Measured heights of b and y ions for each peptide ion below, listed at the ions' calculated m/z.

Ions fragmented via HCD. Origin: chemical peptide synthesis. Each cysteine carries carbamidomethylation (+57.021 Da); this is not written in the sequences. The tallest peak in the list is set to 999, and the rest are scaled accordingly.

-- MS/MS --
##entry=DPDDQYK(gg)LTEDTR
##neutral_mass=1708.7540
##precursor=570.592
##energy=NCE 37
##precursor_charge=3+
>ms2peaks
175.1190 (rel. 160) [y1]
213.0870 (rel. 140) [b2]
276.1666 (rel. 999) [y2]
328.1139 (rel. 200) [b3]
391.1936 (rel. 150) [y3]
443.1409 (rel. 120) [b4]
520.2361 (rel. 220) [y4]
570.2882 (rel. 40) [y8++]
571.1995 (rel. 190) [b5]
621.2839 (rel. 719) [y5]
734.2628 (rel. 80) [b6]
734.3679 (rel. 519) [y6]
976.5058 (rel. 60) [y7]

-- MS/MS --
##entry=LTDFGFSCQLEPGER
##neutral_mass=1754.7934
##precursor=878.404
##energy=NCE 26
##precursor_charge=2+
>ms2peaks
175.1190 (rel. 50) [y1]
215.1390 (rel. 60) [b2]
330.1660 (rel. 130) [b3]
361.1830 (rel. 30) [y3]
458.2358 (rel. 999) [y4]
477.2344 (rel. 30) [b4]
534.2559 (rel. 50) [b5]
587.2784 (rel. 230) [y5]
611.7797 (rel. 10) [y10++]
681.3243 (rel. 60) [b6]
700.3624 (rel. 120) [y6]
713.8246 (rel. 60) [y12++]
768.3563 (rel. 20) [b7]
771.3381 (rel. 10) [y13++]
821.8619 (rel. 10) [y14++]
828.4210 (rel. 90) [y7]
928.3869 (rel. 10) [b8]
988.4517 (rel. 190) [y8]
1056.4456 (rel. 40) [b9]
1075.4836 (rel. 430) [y9]
1169.5295 (rel. 50) [b10]
1222.5521 (rel. 170) [y10]
1279.5736 (rel. 360) [y11]
1298.5721 (rel. 90) [b11]
1426.6420 (rel. 80) [y12]
1541.6689 (rel. 90) [y13]
1642.7166 (rel. 10) [y14]

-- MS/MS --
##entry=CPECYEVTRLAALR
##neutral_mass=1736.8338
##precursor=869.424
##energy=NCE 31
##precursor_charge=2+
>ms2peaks
175.1190 (rel. 999) [y1]
258.0907 (rel. 80) [b2]
359.2401 (rel. 70) [y3]
387.1333 (rel. 440) [b3]
450.2929 (rel. 110) [y8++]
543.3613 (rel. 90) [y5]
547.1639 (rel. 80) [b4]
676.3612 (rel. 949) [y11++]
690.3077 (rel. 90) [b11++]
710.2272 (rel. 70) [b5]
725.8263 (rel. 220) [b12++]
740.8824 (rel. 480) [y12++]
789.4089 (rel. 210) [y13++]
839.2698 (rel. 180) [b6]
899.5785 (rel. 80) [y8]
938.3383 (rel. 100) [b7]
1563.7294 (rel. 420) [b13]

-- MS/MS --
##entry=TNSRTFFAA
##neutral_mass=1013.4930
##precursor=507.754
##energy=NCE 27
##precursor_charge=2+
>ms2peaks
161.0921 (rel. 440) [y2]
216.0979 (rel. 110) [b2]
308.1605 (rel. 50) [y3]
354.1772 (rel. 50) [b6++]
427.7114 (rel. 170) [b7++]
455.2289 (rel. 40) [y4]
459.2310 (rel. 50) [b4]
463.2299 (rel. 120) [b8++]
560.2787 (rel. 40) [b5]
707.3471 (rel. 440) [b6]
712.3777 (rel. 30) [y6]
799.4097 (rel. 250) [y7]
854.4155 (rel. 999) [b7]
913.4526 (rel. 50) [y8]
925.4526 (rel. 230) [b8]

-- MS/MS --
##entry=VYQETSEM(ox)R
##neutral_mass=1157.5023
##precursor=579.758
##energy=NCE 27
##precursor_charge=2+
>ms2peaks
175.1190 (rel. 40) [y1]
263.1390 (rel. 460) [b2]
320.1420 (rel. 60) [y5++]
322.1544 (rel. 100) [y2]
391.1976 (rel. 250) [b3]
448.6925 (rel. 470) [y7++]
451.1969 (rel. 90) [y3]
520.2402 (rel. 90) [b4]
530.2242 (rel. 390) [y8++]
538.2290 (rel. 290) [y4]
621.2878 (rel. 40) [b5]
639.2767 (rel. 490) [y5]
768.3193 (rel. 809) [y6]
896.3778 (rel. 999) [y7]
1059.4412 (rel. 120) [y8]

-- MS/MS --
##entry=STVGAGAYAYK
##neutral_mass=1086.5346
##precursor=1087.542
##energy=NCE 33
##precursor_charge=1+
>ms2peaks
147.1128 (rel. 150) [y1]
189.0870 (rel. 40) [b2]
288.1554 (rel. 10) [b3]
310.1761 (rel. 430) [y2]
345.1768 (rel. 90) [b4]
381.2133 (rel. 410) [y3]
416.2140 (rel. 80) [b5]
473.2354 (rel. 100) [b6]
544.2766 (rel. 999) [y4]
615.3137 (rel. 240) [y5]
672.3351 (rel. 480) [y6]
707.3359 (rel. 140) [b8]
743.3723 (rel. 160) [y7]
778.3730 (rel. 110) [b9]
800.3937 (rel. 509) [y8]
899.4622 (rel. 210) [y9]
941.4363 (rel. 30) [b10]
1000.5098 (rel. 30) [y10]

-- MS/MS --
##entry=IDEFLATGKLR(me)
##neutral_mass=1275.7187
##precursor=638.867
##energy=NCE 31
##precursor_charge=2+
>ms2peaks
189.1346 (rel. 230) [y1]
229.1183 (rel. 380) [b2]
358.1609 (rel. 320) [b3]
386.7556 (rel. 70) [y7++]
460.2898 (rel. 150) [y8++]
487.3351 (rel. 210) [y4]
505.2293 (rel. 200) [b4]
524.8111 (rel. 140) [y9++]
582.3246 (rel. 210) [y10++]
588.3828 (rel. 410) [y5]
659.4199 (rel. 999) [y6]
772.5040 (rel. 549) [y7]
919.5724 (rel. 290) [y8]
1048.6150 (rel. 140) [y9]
1163.6418 (rel. 130) [y10]

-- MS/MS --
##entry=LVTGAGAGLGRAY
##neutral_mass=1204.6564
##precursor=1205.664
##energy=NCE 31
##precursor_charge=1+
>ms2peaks
213.1598 (rel. 110) [b2]
253.1183 (rel. 120) [y2]
409.2194 (rel. 230) [y3]
442.2660 (rel. 160) [b5]
466.2408 (rel. 300) [y4]
570.3246 (rel. 230) [b7]
579.3250 (rel. 120) [y5]
627.3461 (rel. 380) [b8]
636.3464 (rel. 270) [y6]
707.3835 (rel. 120) [y7]
740.4301 (rel. 190) [b9]
764.4050 (rel. 210) [y8]
835.4421 (rel. 130) [y9]
892.4636 (rel. 430) [y10]
953.5527 (rel. 999) [b11]
993.5112 (rel. 190) [y11]
1024.5898 (rel. 410) [b12]

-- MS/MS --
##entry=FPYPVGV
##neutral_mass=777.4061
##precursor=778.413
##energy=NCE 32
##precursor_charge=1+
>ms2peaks
175.1077 (rel. 30) [y2]
245.1284 (rel. 320) [b2]
274.1761 (rel. 90) [y3]
371.2289 (rel. 999) [y4]
408.1918 (rel. 180) [b3]
505.2445 (rel. 100) [b4]
534.2922 (rel. 160) [y5]
604.3130 (rel. 90) [b5]
631.3450 (rel. 80) [y6]
661.3344 (rel. 30) [b6]

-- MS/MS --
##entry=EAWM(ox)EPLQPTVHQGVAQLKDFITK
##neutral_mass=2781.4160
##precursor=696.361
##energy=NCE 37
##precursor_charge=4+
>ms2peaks
147.1128 (rel. 360) [y1]
201.0870 (rel. 110) [b2]
248.1605 (rel. 739) [y2]
361.2445 (rel. 220) [y3]
387.1663 (rel. 220) [b3]
407.2397 (rel. 130) [y11+++]
432.7631 (rel. 30) [y7++]
495.6122 (rel. 110) [y13+++]
508.3130 (rel. 410) [y4]
532.3110 (rel. 60) [y9++]
534.2017 (rel. 140) [b4]
594.6685 (rel. 170) [y16+++]
610.3559 (rel. 70) [y11++]
623.3399 (rel. 360) [y5]
663.2443 (rel. 110) [b5]
674.3852 (rel. 70) [y12++]
707.4003 (rel. 80) [y19+++]
742.9146 (rel. 410) [y13++]
751.4349 (rel. 350) [y6]
760.2971 (rel. 40) [b6]
792.4489 (rel. 110) [y14++]
799.4263 (rel. 30) [y21+++]
842.9727 (rel. 100) [y15++]
864.5189 (rel. 230) [y7]
873.3811 (rel. 20) [b7]
891.4991 (rel. 999) [y16++]
955.5283 (rel. 70) [y17++]
992.5775 (rel. 110) [y8]
1012.0704 (rel. 50) [y18++]
1060.5968 (rel. 110) [y19++]
1063.6146 (rel. 300) [y9]
1162.6830 (rel. 60) [y10]
1219.7045 (rel. 390) [y11]
1347.7631 (rel. 130) [y12]
1484.8220 (rel. 100) [y13]
1781.9908 (rel. 20) [y16]